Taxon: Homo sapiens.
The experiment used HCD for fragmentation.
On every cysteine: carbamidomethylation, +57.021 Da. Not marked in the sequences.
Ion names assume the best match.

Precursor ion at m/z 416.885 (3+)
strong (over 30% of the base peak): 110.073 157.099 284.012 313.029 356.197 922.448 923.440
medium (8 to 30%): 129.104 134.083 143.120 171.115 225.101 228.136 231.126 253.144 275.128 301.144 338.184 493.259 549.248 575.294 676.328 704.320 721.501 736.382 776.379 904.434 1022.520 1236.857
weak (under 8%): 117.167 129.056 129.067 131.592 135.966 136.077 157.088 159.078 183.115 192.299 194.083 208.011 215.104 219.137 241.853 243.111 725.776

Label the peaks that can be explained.
immonium H: 110.073
int(GA): 129.067
a2: 129.104
int(AV-CO): 143.120
b2: 157.099
int(AV): 171.115
int(VD): 215.104
y2: 219.137
int(HS): 225.101
b3: 228.136
int(HH): 275.128
y3-H2O: 338.184
y3: 356.197
y4: 493.259
y11++: 575.294
y6: 736.382
y8-H2O: 904.434
y8: 922.448

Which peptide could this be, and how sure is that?
VGAVDADKHHSL (prob. 99%)

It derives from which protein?
Protein disulfide-isomerase A6 (PDIA6, Q15084), residues 78 to 89.

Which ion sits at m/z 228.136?
m/z 228.136 corresponds to b3, i.e. the first 3 residues (VGA), charge 1+.

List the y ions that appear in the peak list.
y2, y3, y4, y6, y8 and y11.

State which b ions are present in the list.
b2 and b3.